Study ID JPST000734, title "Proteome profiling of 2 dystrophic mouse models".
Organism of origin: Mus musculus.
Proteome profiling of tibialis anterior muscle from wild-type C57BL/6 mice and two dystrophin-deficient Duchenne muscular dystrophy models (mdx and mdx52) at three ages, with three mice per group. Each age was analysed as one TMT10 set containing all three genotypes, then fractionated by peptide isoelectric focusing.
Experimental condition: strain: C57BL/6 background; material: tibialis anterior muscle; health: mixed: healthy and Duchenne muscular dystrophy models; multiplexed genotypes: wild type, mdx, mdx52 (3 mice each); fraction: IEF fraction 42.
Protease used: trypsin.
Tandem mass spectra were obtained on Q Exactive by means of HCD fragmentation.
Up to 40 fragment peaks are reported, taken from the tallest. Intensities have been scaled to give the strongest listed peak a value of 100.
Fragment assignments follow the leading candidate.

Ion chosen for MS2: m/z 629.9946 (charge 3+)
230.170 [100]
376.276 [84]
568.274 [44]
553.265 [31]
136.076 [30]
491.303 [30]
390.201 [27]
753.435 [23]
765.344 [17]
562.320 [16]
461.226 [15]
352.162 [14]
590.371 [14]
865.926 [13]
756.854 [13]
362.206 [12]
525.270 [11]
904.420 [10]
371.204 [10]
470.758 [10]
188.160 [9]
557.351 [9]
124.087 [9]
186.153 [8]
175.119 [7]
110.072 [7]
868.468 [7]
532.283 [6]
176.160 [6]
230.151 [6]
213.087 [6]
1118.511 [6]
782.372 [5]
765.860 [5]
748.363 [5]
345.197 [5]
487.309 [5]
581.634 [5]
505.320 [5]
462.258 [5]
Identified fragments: 376.276 y1 +K[+229.1629]; 491.303 y2 +D; 590.371 y3 +V; 753.435 y4 +Y; 868.468 y5 +D; 562.320 y7++ +RV; 390.201 b1 +[+229.1629]-C[+57.0215]; 553.265 b2 +Y; 765.344 b4 +PD; 461.226 b5++ +R; 568.274 b7++ +VD; 756.854 b10++ +YVD; 904.420 b5-NH3; 1118.511 b7-NH3; 362.206 a1; 525.270 a2; 213.087 internal PD; 371.204 internal DRV; 136.076 imm Y; 230.170 whole tag
Candidate: [+229.1629]-C[+57.0215]YPDRVDYVDK[+229.1629]
Posterior probability: 0.99
Mods: a TMT 6/10/11-plex tag on the N-terminus, carbamidomethylation on C1 and a TMT 6/10/11-plex tag on K11 | Formula: C78[13C]8H132N18[15N]2O25S | Bond coverage: 9 of 10 | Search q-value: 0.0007 | From protein: Vacuolar protein sorting-associated protein 35 (Vps35, Q9EQH3) | Residues: 361-371 | Protein's organism: Mus musculus | Residues whose order the peaks leave open: P3-D4